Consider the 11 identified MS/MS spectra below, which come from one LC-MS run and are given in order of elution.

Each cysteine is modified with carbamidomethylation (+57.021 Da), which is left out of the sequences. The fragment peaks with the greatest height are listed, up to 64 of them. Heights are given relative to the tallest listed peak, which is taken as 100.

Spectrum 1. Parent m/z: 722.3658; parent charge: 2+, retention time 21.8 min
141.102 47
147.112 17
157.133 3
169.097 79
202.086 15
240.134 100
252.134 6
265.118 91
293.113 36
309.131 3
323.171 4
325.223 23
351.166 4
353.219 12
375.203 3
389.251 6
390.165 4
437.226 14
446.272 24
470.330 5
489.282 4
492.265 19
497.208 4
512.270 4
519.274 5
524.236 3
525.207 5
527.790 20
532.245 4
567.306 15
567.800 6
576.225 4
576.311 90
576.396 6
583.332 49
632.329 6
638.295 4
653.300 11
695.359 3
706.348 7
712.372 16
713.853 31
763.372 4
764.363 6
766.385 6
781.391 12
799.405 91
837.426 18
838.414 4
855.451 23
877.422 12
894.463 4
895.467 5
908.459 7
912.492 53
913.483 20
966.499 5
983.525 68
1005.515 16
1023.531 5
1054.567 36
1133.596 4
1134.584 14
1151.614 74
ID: YEPAAISEHGNKK, near certain
Modifications: none
Calculated monoisotopic mass: 1442.7154 Da
Matched intensity: 81%
Bond coverage: 10 of 12
Protein's organism: Equus caballus
Residues whose order the peaks leave open: Y1-E2, N11-K12
Peak identities:
141.102 47 int(PA-CO)
147.112 17 y1
157.133 3 n/a
169.097 79 int(PA)
202.086 15 n/a
240.134 100 int(PAA)
252.134 6 n/a
265.118 91 a2
293.113 36 b2
309.131 3 int(HGN)
323.171 4 n/a
325.223 23 n/a
351.166 4 n/a
353.219 12 int(PAAI)
375.203 3 n/a
389.251 6 y3
390.165 4 b3
437.226 14 int(HGNK)
446.272 24 y4
470.330 5 n/a
489.282 4 n/a
492.265 19 y9(2+)
497.208 4 n/a
512.270 4 n/a
519.274 5 y10-NH3(2+)
524.236 3 n/a
525.207 5 n/a
527.790 20 y10(2+)
532.245 4 b5
567.306 15 y11-H2O(2+)
567.800 6 y11-NH3(2+)
576.225 4 n/a
576.311 90 y11(2+)
576.396 6 n/a
583.332 49 y5
632.329 6 n/a
638.295 4 n/a
653.300 11 n/a
695.359 3 n/a
706.348 7 n/a
712.372 16 y6
713.853 31 prec-NH3(2+)
763.372 4 n/a
764.363 6 n/a
766.385 6 n/a
781.391 12 y7-H2O
799.405 91 y7
837.426 18 n/a
838.414 4 n/a
855.451 23 n/a
877.422 12 n/a
894.463 4 n/a
895.467 5 y8-NH3
908.459 7 n/a
912.492 53 y8
913.483 20 n/a
966.499 5 y9-NH3
983.525 68 y9
1005.515 16 n/a
1023.531 5 n/a
1054.567 36 y10
1133.596 4 y11-H2O
1134.584 14 y11-NH3
1151.614 74 y11

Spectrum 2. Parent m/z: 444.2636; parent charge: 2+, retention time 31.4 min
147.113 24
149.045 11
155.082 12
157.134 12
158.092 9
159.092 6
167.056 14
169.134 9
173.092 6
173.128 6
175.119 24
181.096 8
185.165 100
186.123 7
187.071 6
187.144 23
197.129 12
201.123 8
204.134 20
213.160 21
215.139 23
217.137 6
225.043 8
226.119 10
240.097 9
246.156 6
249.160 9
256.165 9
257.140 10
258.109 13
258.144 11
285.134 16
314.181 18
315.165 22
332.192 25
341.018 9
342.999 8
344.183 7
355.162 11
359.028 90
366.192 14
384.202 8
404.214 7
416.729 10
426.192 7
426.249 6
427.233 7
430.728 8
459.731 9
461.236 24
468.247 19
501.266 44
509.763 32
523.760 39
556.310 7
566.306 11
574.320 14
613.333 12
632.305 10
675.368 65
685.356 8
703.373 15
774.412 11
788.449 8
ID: VITLEQGK, near certain
Modifications: none
Calculated monoisotopic mass: 886.5124 Da
Matched intensity: 34%
Bond coverage: 7 of 7
Protein's organism: Equus caballus
Residues whose order the peaks leave open: none
Peak identities:
147.113 24 y1
149.045 11 n/a
155.082 12 n/a
157.134 12 n/a
158.092 9 n/a
159.092 6 n/a
167.056 14 n/a
169.134 9 n/a
173.092 6 n/a
173.128 6 n/a
175.119 24 n/a
181.096 8 n/a
185.165 100 a2
186.123 7 y2-H2O
187.071 6 n/a
187.144 23 n/a
197.129 12 n/a
201.123 8 n/a
204.134 20 y2
213.160 21 b2
215.139 23 n/a
217.137 6 n/a
225.043 8 n/a
226.119 10 n/a
240.097 9 n/a
246.156 6 n/a
249.160 9 n/a
256.165 9 n/a
257.140 10 n/a
258.109 13 n/a
258.144 11 n/a
285.134 16 n/a
314.181 18 y3-H2O
315.165 22 y3-NH3
332.192 25 y3
341.018 9 n/a
342.999 8 n/a
344.183 7 int(TLE)
355.162 11 n/a
359.028 90 n/a
366.192 14 n/a
384.202 8 n/a
404.214 7 n/a
416.729 10 n/a
426.192 7 n/a
426.249 6 n/a
427.233 7 n/a
430.728 8 n/a
459.731 9 n/a
461.236 24 y4
468.247 19 n/a
501.266 44 n/a
509.763 32 n/a
523.760 39 n/a
556.310 7 y5-H2O
566.306 11 n/a
574.320 14 y5
613.333 12 n/a
632.305 10 n/a
675.368 65 y6
685.356 8 n/a
703.373 15 n/a
774.412 11 n/a
788.449 8 y7

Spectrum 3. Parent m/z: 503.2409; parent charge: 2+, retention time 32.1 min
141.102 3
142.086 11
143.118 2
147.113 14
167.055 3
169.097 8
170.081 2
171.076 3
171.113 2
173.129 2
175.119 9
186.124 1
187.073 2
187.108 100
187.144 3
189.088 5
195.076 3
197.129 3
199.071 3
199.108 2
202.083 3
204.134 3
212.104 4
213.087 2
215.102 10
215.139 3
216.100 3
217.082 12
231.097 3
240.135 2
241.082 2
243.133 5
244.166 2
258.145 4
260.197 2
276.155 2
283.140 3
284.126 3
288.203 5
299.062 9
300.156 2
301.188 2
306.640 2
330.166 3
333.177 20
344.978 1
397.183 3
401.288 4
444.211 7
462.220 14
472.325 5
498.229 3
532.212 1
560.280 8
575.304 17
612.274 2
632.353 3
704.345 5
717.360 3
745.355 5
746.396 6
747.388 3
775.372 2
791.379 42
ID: DVSEIEGEK, near certain
Modifications: none
Calculated monoisotopic mass: 1004.4662 Da
Matched intensity: 64%
Bond coverage: 7 of 8
Protein's organism: Equus caballus
Residues whose order the peaks leave open: D1-V2
Peak identities:
141.102 3 n/a
142.086 11 n/a
143.118 2 n/a
147.113 14 y1
167.055 3 n/a
169.097 8 n/a
170.081 2 n/a
171.076 3 n/a
171.113 2 n/a
173.129 2 n/a
175.119 9 n/a
186.124 1 n/a
187.073 2 int(EG)
187.108 100 a2
187.144 3 n/a
189.088 5 int(SE-CO)
195.076 3 n/a
197.129 3 n/a
199.071 3 int(SE-H2O)
199.108 2 n/a
202.083 3 n/a
204.134 3 n/a
212.104 4 n/a
213.087 2 n/a
215.102 10 b2
215.139 3 int(EI-CO)
216.100 3 n/a
217.082 12 int(SE)
231.097 3 n/a
240.135 2 n/a
241.082 2 n/a
243.133 5 int(EI)
244.166 2 n/a
258.145 4 y2-H2O
260.197 2 n/a
276.155 2 y2
283.140 3 n/a
284.126 3 b3-H2O
288.203 5 n/a
299.062 9 n/a
300.156 2 int(IEG)
301.188 2 n/a
306.640 2 n/a
330.166 3 int(SEI)
333.177 20 y3
344.978 1 n/a
397.183 3 n/a
401.288 4 n/a
444.211 7 y4-H2O
462.220 14 y4
472.325 5 n/a
498.229 3 n/a
532.212 1 n/a
560.280 8 n/a
575.304 17 y5
612.274 2 n/a
632.353 3 n/a
704.345 5 y6
717.360 3 n/a
745.355 5 n/a
746.396 6 n/a
747.388 3 n/a
775.372 2 n/a
791.379 42 y7

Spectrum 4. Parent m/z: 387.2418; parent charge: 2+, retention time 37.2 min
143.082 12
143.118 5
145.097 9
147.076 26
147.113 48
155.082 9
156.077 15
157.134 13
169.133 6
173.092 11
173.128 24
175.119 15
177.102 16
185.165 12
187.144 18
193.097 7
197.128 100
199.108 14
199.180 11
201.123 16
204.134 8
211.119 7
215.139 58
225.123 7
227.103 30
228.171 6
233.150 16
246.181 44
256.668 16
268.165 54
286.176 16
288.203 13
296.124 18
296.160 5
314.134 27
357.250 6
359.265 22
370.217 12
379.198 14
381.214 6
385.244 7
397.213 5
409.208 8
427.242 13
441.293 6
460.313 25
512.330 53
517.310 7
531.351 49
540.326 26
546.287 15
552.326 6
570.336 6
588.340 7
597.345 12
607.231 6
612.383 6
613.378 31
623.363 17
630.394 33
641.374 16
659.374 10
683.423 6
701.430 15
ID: EIATLVK, near certain
Modifications: none
Calculated monoisotopic mass: 772.4695 Da
Matched intensity: 25%
Bond coverage: 5 of 6
Protein's organism: Equus caballus
Residues whose order the peaks leave open: E1-I2
Peak identities:
143.082 12 n/a
143.118 5 n/a
145.097 9 n/a
147.076 26 n/a
147.113 48 y1
155.082 9 n/a
156.077 15 n/a
157.134 13 n/a
169.133 6 n/a
173.092 11 n/a
173.128 24 n/a
175.119 15 n/a
177.102 16 n/a
185.165 12 n/a
187.144 18 n/a
193.097 7 n/a
197.128 100 n/a
199.108 14 n/a
199.180 11 n/a
201.123 16 n/a
204.134 8 n/a
211.119 7 n/a
215.139 58 a2
225.123 7 b2-H2O
227.103 30 n/a
228.171 6 y2-H2O
233.150 16 n/a
246.181 44 y2
256.668 16 n/a
268.165 54 n/a
286.176 16 a3
288.203 13 n/a
296.124 18 n/a
296.160 5 b3-H2O
314.134 27 n/a
357.250 6 n/a
359.265 22 y3
370.217 12 n/a
379.198 14 n/a
381.214 6 n/a
385.244 7 int(ATLV)
397.213 5 b4-H2O
409.208 8 n/a
427.242 13 n/a
441.293 6 n/a
460.313 25 y4
512.330 53 n/a
517.310 7 n/a
531.351 49 y5
540.326 26 n/a
546.287 15 n/a
552.326 6 n/a
570.336 6 n/a
588.340 7 n/a
597.345 12 n/a
607.231 6 n/a
612.383 6 n/a
613.378 31 n/a
623.363 17 n/a
630.394 33 n/a
641.374 16 n/a
659.374 10 n/a
683.423 6 n/a
701.430 15 n/a

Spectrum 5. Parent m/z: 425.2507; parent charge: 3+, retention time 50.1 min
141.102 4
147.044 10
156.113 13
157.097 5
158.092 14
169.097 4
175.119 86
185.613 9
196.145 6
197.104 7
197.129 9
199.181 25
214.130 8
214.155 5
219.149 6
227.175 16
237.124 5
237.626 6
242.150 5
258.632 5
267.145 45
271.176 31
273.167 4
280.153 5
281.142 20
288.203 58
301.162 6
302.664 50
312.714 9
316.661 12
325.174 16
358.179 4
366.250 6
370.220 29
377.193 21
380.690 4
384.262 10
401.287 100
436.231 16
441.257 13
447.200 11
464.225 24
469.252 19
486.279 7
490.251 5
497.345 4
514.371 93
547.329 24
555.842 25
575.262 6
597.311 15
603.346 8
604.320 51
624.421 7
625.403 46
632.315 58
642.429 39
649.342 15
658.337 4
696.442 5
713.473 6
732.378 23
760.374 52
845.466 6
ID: YGRSPAQILLR, near certain
Modifications: none
Calculated monoisotopic mass: 1272.7303 Da
Matched intensity: 72%
Bond coverage: 9 of 10
Residues whose order the peaks leave open: G2-R3
Peak identities:
141.102 4 int(PA-CO)
147.044 10 n/a
156.113 13 n/a
157.097 5 n/a
158.092 14 y1-NH3
169.097 4 int(PA)
175.119 86 y1
185.613 9 n/a
196.145 6 n/a
197.104 7 n/a
197.129 9 n/a
199.181 25 int(IL-CO)
214.130 8 int(GR)
214.155 5 int(QI-CO)
219.149 6 n/a
227.175 16 int(IL)
237.124 5 n/a
237.626 6 n/a
242.150 5 int(QI)
258.632 5 n/a
267.145 45 n/a
271.176 31 y2-NH3
273.167 4 n/a
280.153 5 n/a
281.142 20 b5(2+)
288.203 58 y2
301.162 6 int(GRS)
302.664 50 n/a
312.714 9 n/a
316.661 12 b6(2+)
325.174 16 n/a
358.179 4 n/a
366.250 6 n/a
370.220 29 n/a
377.193 21 b3
380.690 4 b7(2+)
384.262 10 y3-NH3
401.287 100 y3
436.231 16 a4
441.257 13 n/a
447.200 11 b4-NH3
464.225 24 b4
469.252 19 n/a
486.279 7 n/a
490.251 5 n/a
497.345 4 y4-NH3
514.371 93 y4
547.329 24 y10-NH3(2+)
555.842 25 y10(2+)
575.262 6 n/a
597.311 15 n/a
603.346 8 n/a
604.320 51 a6
624.421 7 n/a
625.403 46 y5-NH3
632.315 58 b6
642.429 39 y5
649.342 15 n/a
658.337 4 n/a
696.442 5 y6-NH3
713.473 6 y6
732.378 23 a7
760.374 52 b7
845.466 6 n/a

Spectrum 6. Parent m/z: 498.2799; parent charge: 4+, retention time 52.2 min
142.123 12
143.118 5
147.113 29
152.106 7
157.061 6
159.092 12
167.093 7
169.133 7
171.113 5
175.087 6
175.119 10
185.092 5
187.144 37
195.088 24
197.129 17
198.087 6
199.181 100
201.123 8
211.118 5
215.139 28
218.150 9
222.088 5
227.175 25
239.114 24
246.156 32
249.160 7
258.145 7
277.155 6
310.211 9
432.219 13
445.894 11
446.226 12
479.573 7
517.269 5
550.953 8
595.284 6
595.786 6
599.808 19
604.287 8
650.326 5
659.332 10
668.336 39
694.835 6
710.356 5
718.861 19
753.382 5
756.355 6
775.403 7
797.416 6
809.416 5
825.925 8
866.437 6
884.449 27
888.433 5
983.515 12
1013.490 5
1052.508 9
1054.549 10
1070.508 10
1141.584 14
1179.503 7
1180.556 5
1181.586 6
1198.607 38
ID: LILTLTHGSAVSTRTYEK, near certain
Modifications: none
Calculated monoisotopic mass: 1989.0895 Da
Matched intensity: 70%
Bond coverage: 12 of 17
Protein's organism: Equus caballus
Residues whose order the peaks leave open: T13-E17
Peak identities:
142.123 12 n/a
143.118 5 int(AV-CO)
147.113 29 y1
152.106 7 n/a
157.061 6 n/a
159.092 12 n/a
167.093 7 int(HG-CO)
169.133 7 n/a
171.113 5 int(AV)
175.087 6 n/a
175.119 10 n/a
185.092 5 n/a
187.144 37 int(LT-CO)
195.088 24 int(HG)
197.129 17 int(LT-H2O)
198.087 6 n/a
199.181 100 a2
201.123 8 n/a
211.118 5 int(TH-CO)
215.139 28 int(LT)
218.150 9 n/a
222.088 5 n/a
227.175 25 b2
239.114 24 int(TH)
246.156 32 n/a
249.160 7 n/a
258.145 7 y2-H2O
277.155 6 n/a
310.211 9 n/a
432.219 13 n/a
445.894 11 y12(3+)
446.226 12 y12(3+) M+1
479.573 7 y13(3+)
517.269 5 y14(3+)
550.953 8 y15(3+)
595.284 6 n/a
595.786 6 n/a
599.808 19 y11(2+)
604.287 8 n/a
650.326 5 n/a
659.332 10 y12-H2O(2+)
668.336 39 y12(2+)
694.835 6 n/a
710.356 5 n/a
718.861 19 y13(2+)
753.382 5 n/a
756.355 6 n/a
775.403 7 y14(2+)
797.416 6 y6
809.416 5 n/a
825.925 8 y15(2+)
866.437 6 y7-H2O
884.449 27 y7
888.433 5 n/a
983.515 12 y8
1013.490 5 n/a
1052.508 9 n/a
1054.549 10 y9
1070.508 10 n/a
1141.584 14 y10
1179.503 7 n/a
1180.556 5 n/a
1181.586 6 y11-NH3
1198.607 38 y11

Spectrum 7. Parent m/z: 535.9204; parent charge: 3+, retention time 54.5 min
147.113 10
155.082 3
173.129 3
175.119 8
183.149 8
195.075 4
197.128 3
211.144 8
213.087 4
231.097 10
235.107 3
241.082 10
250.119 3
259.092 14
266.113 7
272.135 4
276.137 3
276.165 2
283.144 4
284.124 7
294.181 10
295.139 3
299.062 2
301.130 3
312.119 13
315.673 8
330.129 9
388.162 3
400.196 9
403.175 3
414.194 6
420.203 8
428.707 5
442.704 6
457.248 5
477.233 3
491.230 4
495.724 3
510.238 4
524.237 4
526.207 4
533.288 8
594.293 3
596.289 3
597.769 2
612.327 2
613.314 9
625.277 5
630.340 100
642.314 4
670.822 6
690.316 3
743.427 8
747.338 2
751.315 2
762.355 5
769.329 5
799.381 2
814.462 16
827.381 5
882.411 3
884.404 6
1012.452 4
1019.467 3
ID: [Gln->pyro-Glu]-QGPGPARDYSHYFK, near certain
Modifications: cyclisation to pyroglutamate on the N-terminus
Calculated monoisotopic mass: 1604.7372 Da
Matched intensity: 15%
Bond coverage: 8 of 13
Protein's organism: Equus caballus
Residues whose order the peaks leave open: Q1-P3, P5-A6, R7-D8, Y9-S10
Peak identities:
147.113 10 y1
155.082 3 n/a
173.129 3 n/a
175.119 8 n/a
183.149 8 n/a
195.075 4 n/a
197.128 3 n/a
211.144 8 n/a
213.087 4 n/a
231.097 10 n/a
235.107 3 n/a
241.082 10 n/a
250.119 3 n/a
259.092 14 n/a
266.113 7 b3
272.135 4 n/a
276.137 3 n/a
276.165 2 n/a
283.144 4 n/a
284.124 7 n/a
294.181 10 y2
295.139 3 n/a
299.062 2 n/a
301.130 3 n/a
312.119 13 n/a
315.673 8 n/a
330.129 9 n/a
388.162 3 n/a
400.196 9 n/a
403.175 3 n/a
414.194 6 y6-NH3(2+)
420.203 8 n/a
428.707 5 n/a
442.704 6 n/a
457.248 5 y3
477.233 3 n/a
491.230 4 b6
495.724 3 n/a
510.238 4 n/a
524.237 4 n/a
526.207 4 n/a
533.288 8 n/a
594.293 3 n/a
596.289 3 n/a
597.769 2 n/a
612.327 2 n/a
613.314 9 n/a
625.277 5 n/a
630.340 100 n/a
642.314 4 y10(2+)
670.822 6 y11(2+)
690.316 3 n/a
743.427 8 n/a
747.338 2 n/a
751.315 2 n/a
762.355 5 b8
769.329 5 n/a
799.381 2 n/a
814.462 16 n/a
827.381 5 y6-NH3
882.411 3 n/a
884.404 6 n/a
1012.452 4 b10
1019.467 3 n/a
Another precursor seems to contribute: EEALPLMNR (2+, m/z 536.78): y1 175.119, b2 259.092, b3 330.129, y3 420.203, y4 533.288, y5 630.340, y6 743.427, y7 814.462

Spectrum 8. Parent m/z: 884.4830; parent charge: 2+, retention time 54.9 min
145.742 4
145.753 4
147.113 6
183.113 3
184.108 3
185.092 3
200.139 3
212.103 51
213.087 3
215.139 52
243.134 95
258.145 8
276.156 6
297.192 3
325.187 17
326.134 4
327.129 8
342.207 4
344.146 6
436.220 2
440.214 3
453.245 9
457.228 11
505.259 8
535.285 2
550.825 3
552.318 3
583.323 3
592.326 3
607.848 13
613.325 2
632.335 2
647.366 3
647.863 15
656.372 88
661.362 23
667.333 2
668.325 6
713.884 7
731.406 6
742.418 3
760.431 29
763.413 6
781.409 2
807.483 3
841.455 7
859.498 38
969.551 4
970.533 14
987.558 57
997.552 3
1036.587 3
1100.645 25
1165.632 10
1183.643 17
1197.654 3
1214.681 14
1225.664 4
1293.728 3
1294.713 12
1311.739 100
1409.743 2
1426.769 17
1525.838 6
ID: LEVDPNIQVVRTQEK, near certain
Modifications: none
Calculated monoisotopic mass: 1766.9527 Da
Matched intensity: 90%
Bond coverage: 12 of 14
Protein's organism: Equus caballus
Residues whose order the peaks leave open: L1-E2, T12-Q13
Peak identities:
145.742 4 n/a
145.753 4 n/a
147.113 6 y1
183.113 3 n/a
184.108 3 int(PN-CO)
185.092 3 int(DP-CO)
200.139 3 n/a
212.103 51 int(PN)
213.087 3 int(DP)
215.139 52 a2
243.134 95 b2
258.145 8 y2-H2O
276.156 6 y2
297.192 3 n/a
325.187 17 int(PNI)
326.134 4 int(EVD-H2O)
327.129 8 int(DPN)
342.207 4 b3
344.146 6 int(EVD)
436.220 2 n/a
440.214 3 int(DPNI)
453.245 9 int(PNIQ)
457.228 11 b4
505.259 8 y4
535.285 2 n/a
550.825 3 y9(2+)
552.318 3 int(PNIQV)
583.323 3 n/a
592.326 3 n/a
607.848 13 y10(2+)
613.325 2 n/a
632.335 2 n/a
647.366 3 y11-H2O(2+)
647.863 15 y11-NH3(2+)
656.372 88 y11(2+)
661.362 23 y5
667.333 2 n/a
668.325 6 b6
713.884 7 y12(2+)
731.406 6 n/a
742.418 3 y6-H2O
760.431 29 y6
763.413 6 y13(2+)
781.409 2 b7
807.483 3 n/a
841.455 7 n/a
859.498 38 y7
969.551 4 y8-H2O
970.533 14 y8-NH3
987.558 57 y8
997.552 3 n/a
1036.587 3 n/a
1100.645 25 y9
1165.632 10 n/a
1183.643 17 n/a
1197.654 3 y10-NH3
1214.681 14 y10
1225.664 4 n/a
1293.728 3 y11-H2O
1294.713 12 y11-NH3
1311.739 100 y11
1409.743 2 y12-NH3
1426.769 17 y12
1525.838 6 y13

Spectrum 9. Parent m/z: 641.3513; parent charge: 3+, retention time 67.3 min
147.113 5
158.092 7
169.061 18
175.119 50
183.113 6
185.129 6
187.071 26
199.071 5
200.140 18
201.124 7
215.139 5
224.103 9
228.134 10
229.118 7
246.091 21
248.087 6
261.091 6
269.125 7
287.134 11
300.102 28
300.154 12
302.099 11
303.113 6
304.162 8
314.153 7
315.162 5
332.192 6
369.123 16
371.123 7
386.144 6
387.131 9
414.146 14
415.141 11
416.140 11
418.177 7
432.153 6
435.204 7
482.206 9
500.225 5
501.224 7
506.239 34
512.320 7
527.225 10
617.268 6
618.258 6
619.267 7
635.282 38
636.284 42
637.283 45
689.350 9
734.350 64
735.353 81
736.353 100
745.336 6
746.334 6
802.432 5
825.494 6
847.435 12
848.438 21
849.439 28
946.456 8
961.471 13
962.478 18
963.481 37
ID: GVNKLPPPSVMIEEVNAK, very likely
Modifications: none
Calculated monoisotopic mass: 1921.0343 Da
Matched intensity: 6%
Bond coverage: 5 of 17
Protein's organism: Equus caballus
Residues whose order the peaks leave open: G1-L5, P6-M11, E13-V15, N16-A17
Peak identities:
147.113 5 y1
158.092 7 n/a
169.061 18 n/a
175.119 50 n/a
183.113 6 n/a
185.129 6 n/a
187.071 26 n/a
199.071 5 n/a
200.140 18 y2-H2O
201.124 7 y2-NH3
215.139 5 n/a
224.103 9 n/a
228.134 10 n/a
229.118 7 n/a
246.091 21 n/a
248.087 6 n/a
261.091 6 n/a
269.125 7 n/a
287.134 11 n/a
300.102 28 n/a
300.154 12 n/a
302.099 11 n/a
303.113 6 n/a
304.162 8 n/a
314.153 7 n/a
315.162 5 n/a
332.192 6 y3
369.123 16 n/a
371.123 7 n/a
386.144 6 n/a
387.131 9 n/a
414.146 14 n/a
415.141 11 n/a
416.140 11 n/a
418.177 7 n/a
432.153 6 n/a
435.204 7 n/a
482.206 9 n/a
500.225 5 n/a
501.224 7 n/a
506.239 34 n/a
512.320 7 b5
527.225 10 n/a
617.268 6 n/a
618.258 6 n/a
619.267 7 n/a
635.282 38 n/a
636.284 42 n/a
637.283 45 n/a
689.350 9 y6
734.350 64 n/a
735.353 81 n/a
736.353 100 n/a
745.336 6 n/a
746.334 6 n/a
802.432 5 y7
825.494 6 n/a
847.435 12 n/a
848.438 21 n/a
849.439 28 n/a
946.456 8 n/a
961.471 13 n/a
962.478 18 n/a
963.481 37 n/a
Another precursor seems to contribute: EGMNIVEAMER (2+, m/z 639.79): y1 175.119, b2 187.071, y2 304.162, b4 432.153, y3 435.204, y4 506.239, y5 635.282, y6 734.350, y7 847.435

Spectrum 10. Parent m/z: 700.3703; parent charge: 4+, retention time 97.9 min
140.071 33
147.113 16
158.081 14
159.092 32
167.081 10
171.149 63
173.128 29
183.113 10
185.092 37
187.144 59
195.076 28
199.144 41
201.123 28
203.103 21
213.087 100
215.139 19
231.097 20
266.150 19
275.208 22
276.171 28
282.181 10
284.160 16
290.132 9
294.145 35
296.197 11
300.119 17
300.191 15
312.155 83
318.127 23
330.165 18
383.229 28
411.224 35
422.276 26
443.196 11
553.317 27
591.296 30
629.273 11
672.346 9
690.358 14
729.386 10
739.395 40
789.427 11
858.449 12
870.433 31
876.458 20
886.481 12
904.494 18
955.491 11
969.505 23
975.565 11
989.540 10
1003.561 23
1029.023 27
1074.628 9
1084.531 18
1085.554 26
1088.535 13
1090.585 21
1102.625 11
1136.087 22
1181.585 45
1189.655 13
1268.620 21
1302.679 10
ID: ETVVVTLFSRTPTVSPDVMWMFKK, near certain
Modifications: none
Calculated monoisotopic mass: 2797.4547 Da
Matched intensity: 75%
Bond coverage: 16 of 23
Residues whose order the peaks leave open: E1-T2, S9-V14
Peak identities:
140.071 33 n/a
147.113 16 y1
158.081 14 n/a
159.092 32 imm(W)
167.081 10 int(SP-H2O)
171.149 63 int(VV-CO)
173.128 29 int(TV-CO)
183.113 10 int(TV-H2O)
185.092 37 int(SP)
187.144 59 int(TL-CO)
195.076 28 n/a
199.144 41 int(VV)
201.123 28 int(TV)
203.103 21 a2
213.087 100 b2-H2O
215.139 19 int(TL)
231.097 20 b2
266.150 19 int(VSP-H2O)
275.208 22 y2
276.171 28 int(FK)
282.181 10 int(TVV-H2O)
284.160 16 int(VSP)
290.132 9 int(MW-CO)
294.145 35 n/a
296.197 11 n/a
300.119 17 int(SPD)
300.191 15 int(TVV)
312.155 83 b3-H2O
318.127 23 int(MW)
330.165 18 b3
383.229 28 n/a
411.224 35 b4-H2O
422.276 26 y3
443.196 11 int(PDVM)
553.317 27 y4
591.296 30 y9(2+)
629.273 11 int(PDVMW)
672.346 9 n/a
690.358 14 n/a
729.386 10 n/a
739.395 40 y5
789.427 11 n/a
858.449 12 n/a
870.433 31 y6
876.458 20 n/a
886.481 12 n/a
904.494 18 n/a
955.491 11 y16(2+)
969.505 23 y7
975.565 11 n/a
989.540 10 n/a
1003.561 23 n/a
1029.023 27 y17(2+)
1074.628 9 n/a
1084.531 18 y8
1085.554 26 y18(2+)
1088.535 13 n/a
1090.585 21 n/a
1102.625 11 n/a
1136.087 22 y19(2+)
1181.585 45 y9
1189.655 13 n/a
1268.620 21 y10
1302.679 10 n/a

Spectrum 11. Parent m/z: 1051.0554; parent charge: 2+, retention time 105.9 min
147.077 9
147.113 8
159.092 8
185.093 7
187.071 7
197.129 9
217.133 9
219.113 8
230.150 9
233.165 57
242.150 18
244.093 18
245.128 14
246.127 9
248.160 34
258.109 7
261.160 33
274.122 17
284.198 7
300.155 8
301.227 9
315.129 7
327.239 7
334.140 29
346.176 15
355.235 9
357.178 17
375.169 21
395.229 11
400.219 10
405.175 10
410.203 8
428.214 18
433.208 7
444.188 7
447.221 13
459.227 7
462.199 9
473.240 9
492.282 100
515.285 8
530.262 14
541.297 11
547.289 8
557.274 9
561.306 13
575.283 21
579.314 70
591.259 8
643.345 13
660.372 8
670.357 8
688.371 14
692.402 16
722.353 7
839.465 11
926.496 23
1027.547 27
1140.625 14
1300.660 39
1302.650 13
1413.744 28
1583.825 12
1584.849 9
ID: LFADAGLICITSFISPFTK, near certain
Modifications: only the fixed ones
Calculated monoisotopic mass: 2100.0966 Da
Matched intensity: 80%
Bond coverage: 15 of 18
Protein's organism: Equus caballus
Residues whose order the peaks leave open: L1-F2, A3-D4, A5-G6
Peak identities:
147.077 9 n/a
147.113 8 y1
159.092 8 n/a
185.093 7 int(SP)
187.071 7 int(AD)
197.129 9 n/a
217.133 9 int(PF-CO)
219.113 8 int(FA)
230.150 9 y2-H2O
233.165 57 a2
242.150 18 int(AGL)
244.093 18 int(DAG)
245.128 14 int(PF)
246.127 9 int(IC-CO)
248.160 34 y2
258.109 7 int(ADA)
261.160 33 b2
274.122 17 int(IC)
284.198 7 int(GLI)
300.155 8 n/a
301.227 9 n/a
315.129 7 int(ADAG)
327.239 7 n/a
334.140 29 int(FAD)
346.176 15 int(PFT)
355.235 9 int(AGLI)
357.178 17 int(DAGL)
375.169 21 int(CIT)
395.229 11 y3
400.219 10 n/a
405.175 10 int(FADA)
410.203 8 n/a
428.214 18 n/a
433.208 7 int(SPFT)
444.188 7 n/a
447.221 13 b4
459.227 7 n/a
462.199 9 int(CITS)
473.240 9 n/a
492.282 100 y4
515.285 8 n/a
530.262 14 n/a
541.297 11 n/a
547.289 8 a6
557.274 9 b6-H2O
561.306 13 y5-H2O
575.283 21 b6
579.314 70 y5
591.259 8 n/a
643.345 13 n/a
660.372 8 a7
670.357 8 b7-H2O
688.371 14 b7
692.402 16 y6
722.353 7 n/a
839.465 11 y7
926.496 23 y8
1027.547 27 y9
1140.625 14 y10
1300.660 39 y11
1302.650 13 n/a
1413.744 28 y12
1583.825 12 n/a
1584.849 9 n/a

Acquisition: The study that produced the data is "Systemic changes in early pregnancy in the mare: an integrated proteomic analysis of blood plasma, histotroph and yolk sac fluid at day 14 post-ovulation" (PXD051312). The sample was prepared from Equus caballus. The study examines systemic proteome changes in early equine pregnancy by comparing blood plasma from pregnant and non-pregnant Thoroughbred mares at day 14 after ovulation. Plasma results were aligned with proteomes of uterine fluid (histotroph) and conceptus yolk sac fluid from 14-day pregnant mares. Proteins were digested with trypsin. Precursors were fragmented using HCD.